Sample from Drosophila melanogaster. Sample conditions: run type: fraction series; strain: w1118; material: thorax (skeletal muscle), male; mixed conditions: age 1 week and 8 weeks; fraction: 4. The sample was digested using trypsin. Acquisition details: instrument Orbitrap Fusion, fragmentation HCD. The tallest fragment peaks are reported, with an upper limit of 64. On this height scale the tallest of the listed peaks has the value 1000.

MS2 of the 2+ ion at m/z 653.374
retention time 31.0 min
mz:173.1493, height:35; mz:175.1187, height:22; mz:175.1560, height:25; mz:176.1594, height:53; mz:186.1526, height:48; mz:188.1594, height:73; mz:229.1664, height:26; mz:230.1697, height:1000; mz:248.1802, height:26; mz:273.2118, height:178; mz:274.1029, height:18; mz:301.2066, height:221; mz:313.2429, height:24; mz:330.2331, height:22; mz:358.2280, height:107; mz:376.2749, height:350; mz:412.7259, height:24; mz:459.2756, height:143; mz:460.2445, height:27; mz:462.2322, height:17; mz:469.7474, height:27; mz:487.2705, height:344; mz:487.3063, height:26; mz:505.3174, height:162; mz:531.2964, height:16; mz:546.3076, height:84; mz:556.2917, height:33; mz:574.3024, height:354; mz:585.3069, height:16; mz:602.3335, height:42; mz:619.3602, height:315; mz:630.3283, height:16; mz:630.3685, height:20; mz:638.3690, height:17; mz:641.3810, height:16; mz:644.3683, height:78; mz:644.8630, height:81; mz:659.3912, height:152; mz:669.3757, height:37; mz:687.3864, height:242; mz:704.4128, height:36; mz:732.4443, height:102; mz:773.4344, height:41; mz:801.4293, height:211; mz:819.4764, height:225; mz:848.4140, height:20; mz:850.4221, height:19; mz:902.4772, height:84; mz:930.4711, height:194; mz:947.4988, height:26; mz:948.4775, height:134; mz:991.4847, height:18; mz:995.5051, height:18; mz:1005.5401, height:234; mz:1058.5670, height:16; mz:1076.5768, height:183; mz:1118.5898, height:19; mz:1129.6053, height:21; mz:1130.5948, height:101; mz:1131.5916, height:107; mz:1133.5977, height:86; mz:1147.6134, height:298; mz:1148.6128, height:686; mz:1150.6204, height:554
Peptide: [TMT6plex]-AGESINEK[TMT6plex]
How sure: very high, 99%
Modifications: a TMT 6/10/11-plex tag on the N-terminus and a TMT 6/10/11-plex tag on K8
Formula: C50[13C]8H98N12[15N]2O19
Monoisotopic mass: 1304.7342 Da
Bond coverage: 7 of 7
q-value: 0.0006
Ions assigned: [(230.1697, "intact tag"), (574.3024, "b4"), (376.2749, "y1"), (487.2705, "b3"), (619.3602, "y3"), (687.3864, "b5"), (1005.5401, "y7"), (819.4764, "y5"), (301.2066, "b1"), (801.4293, "b6"), (930.4711, "b7"), (273.2118, "a1"), (505.3174, "y2"), (659.3912, "a5"), (459.2756, "a3"), (358.2280, "b2"), (732.4443, "y4"), (546.3076, "a4"), (902.4772, "a7"), (644.8630, "precursor-NH3++"), (644.3683, "precursor-H2O++"), (602.3335, "y3-NH3"), (773.4344, "a6"), (669.3757, "b5-H2O"), (556.2917, "b4-H2O"), (487.3063, "y2-H2O"), (330.2331, "a2"), (274.1029, "int GES")]